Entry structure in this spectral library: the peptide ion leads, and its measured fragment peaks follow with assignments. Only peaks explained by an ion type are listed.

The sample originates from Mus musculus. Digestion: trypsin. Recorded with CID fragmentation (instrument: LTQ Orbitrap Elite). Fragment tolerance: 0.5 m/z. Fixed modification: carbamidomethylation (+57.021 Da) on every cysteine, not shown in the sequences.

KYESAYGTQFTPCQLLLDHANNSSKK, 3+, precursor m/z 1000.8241
1) MZ 443.48 INT 23 <y(8)^2>
2) MZ 670.53 INT 22 <y(12)^2>
3) MZ 742.43 INT 24 <b(6)>
4) MZ 748.57 INT 21 <y(7)>
5) MZ 879.11 INT 28 <b(15)-18^2>
6) MZ 885.59 INT 78 <y(8)>
7) MZ 888.23 INT 43 <b(15)^2>
8) MZ 913.67 INT 46 <y(16)^2>
9) MZ 958.55 INT 100 <y(25)^3>
10) MZ 1028.58 INT 26 <b(9)>
11) MZ 1130.05 INT 57 <y(20)^2>
12) MZ 1220.02 INT 35 <b(21)^2>
13) MZ 1276.80 INT 62 <b(22)^2>
14) MZ 1290.60 INT 23 <y(23)^2>
15) MZ 1320.16 INT 27 <b(23)^2>
16) MZ 1427.82 INT 33 <b(25)^2 or y(25)-18^2>
Reliability: firm, 99%